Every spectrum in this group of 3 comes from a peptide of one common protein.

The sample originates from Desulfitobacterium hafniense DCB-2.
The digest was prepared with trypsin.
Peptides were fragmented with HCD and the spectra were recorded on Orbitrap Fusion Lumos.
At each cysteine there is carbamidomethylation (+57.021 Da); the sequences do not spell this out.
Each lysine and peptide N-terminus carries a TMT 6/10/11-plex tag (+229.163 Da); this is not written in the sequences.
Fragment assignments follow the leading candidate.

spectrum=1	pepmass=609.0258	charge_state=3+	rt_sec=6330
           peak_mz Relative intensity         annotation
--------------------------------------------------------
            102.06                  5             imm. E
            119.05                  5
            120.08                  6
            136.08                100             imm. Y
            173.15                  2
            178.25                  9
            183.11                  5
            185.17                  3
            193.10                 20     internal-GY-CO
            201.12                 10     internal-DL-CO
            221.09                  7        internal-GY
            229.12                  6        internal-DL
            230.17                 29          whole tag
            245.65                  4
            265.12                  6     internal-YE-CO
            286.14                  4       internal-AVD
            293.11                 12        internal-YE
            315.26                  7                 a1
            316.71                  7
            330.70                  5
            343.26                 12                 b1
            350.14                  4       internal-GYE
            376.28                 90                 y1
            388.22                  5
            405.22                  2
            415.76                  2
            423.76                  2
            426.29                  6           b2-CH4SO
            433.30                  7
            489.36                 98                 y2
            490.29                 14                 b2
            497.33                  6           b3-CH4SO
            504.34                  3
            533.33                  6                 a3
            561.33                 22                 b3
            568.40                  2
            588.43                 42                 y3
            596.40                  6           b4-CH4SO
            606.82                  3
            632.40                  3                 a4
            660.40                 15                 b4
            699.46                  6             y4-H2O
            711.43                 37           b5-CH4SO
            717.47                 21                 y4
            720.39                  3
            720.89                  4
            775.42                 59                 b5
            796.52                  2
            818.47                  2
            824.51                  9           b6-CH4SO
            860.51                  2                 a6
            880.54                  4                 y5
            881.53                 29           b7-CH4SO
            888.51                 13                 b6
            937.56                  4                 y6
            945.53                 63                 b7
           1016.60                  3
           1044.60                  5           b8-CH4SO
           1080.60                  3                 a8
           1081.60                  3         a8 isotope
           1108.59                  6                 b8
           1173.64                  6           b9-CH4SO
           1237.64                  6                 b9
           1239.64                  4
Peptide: LM(ox)AVDLGYEVIK, 99%

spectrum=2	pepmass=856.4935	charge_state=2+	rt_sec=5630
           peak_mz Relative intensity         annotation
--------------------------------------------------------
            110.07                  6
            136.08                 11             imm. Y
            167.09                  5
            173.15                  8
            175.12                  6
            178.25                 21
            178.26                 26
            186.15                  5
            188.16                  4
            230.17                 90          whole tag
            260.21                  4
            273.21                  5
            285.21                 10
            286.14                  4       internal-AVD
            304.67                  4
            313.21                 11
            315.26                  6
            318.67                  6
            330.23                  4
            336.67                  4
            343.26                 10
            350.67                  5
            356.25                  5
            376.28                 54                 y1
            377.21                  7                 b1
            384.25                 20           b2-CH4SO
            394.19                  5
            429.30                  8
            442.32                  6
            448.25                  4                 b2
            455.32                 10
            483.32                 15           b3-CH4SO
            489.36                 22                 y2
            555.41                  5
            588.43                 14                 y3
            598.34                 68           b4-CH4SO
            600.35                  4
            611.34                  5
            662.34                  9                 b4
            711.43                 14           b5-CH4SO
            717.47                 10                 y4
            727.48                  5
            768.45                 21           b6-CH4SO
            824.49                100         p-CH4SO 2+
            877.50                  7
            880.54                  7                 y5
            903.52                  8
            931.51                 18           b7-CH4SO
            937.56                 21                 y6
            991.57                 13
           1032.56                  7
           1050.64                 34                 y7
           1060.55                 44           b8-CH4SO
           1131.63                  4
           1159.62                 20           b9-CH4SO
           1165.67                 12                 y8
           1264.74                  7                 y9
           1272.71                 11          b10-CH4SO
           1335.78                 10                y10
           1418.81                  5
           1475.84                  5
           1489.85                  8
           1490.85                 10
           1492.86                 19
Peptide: M(ox)AVDLGYEVIK, 99%

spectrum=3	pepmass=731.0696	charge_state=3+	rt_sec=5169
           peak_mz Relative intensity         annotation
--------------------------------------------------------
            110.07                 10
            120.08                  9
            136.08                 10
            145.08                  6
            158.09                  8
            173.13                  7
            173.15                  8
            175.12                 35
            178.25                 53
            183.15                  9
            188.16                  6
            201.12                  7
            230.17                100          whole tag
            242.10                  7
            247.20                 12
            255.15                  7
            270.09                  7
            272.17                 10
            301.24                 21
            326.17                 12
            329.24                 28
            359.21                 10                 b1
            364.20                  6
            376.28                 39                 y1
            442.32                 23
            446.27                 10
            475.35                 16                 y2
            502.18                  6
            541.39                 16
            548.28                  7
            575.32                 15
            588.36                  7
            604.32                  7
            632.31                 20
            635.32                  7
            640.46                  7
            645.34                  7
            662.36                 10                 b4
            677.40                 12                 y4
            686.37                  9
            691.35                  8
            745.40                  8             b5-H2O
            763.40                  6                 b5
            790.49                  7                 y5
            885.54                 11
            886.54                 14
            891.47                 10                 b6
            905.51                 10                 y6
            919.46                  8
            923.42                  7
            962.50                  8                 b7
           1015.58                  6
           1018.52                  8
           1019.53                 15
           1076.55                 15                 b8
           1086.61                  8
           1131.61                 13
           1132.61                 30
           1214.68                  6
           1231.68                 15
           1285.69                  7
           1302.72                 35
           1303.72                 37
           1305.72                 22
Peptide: ETTTTQANPIDLSDVK, 99%

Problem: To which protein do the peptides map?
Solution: Uncharacterized protein (Dhaf_1039, B8FZM5).

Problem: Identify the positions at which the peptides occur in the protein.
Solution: ETTTTQANPIDLSDVK (5-20), LMAVDLGYEVIK (24-35), MAVDLGYEVIK (25-35).

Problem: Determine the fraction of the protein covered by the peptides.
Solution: 28 of 92 residues covered (30%).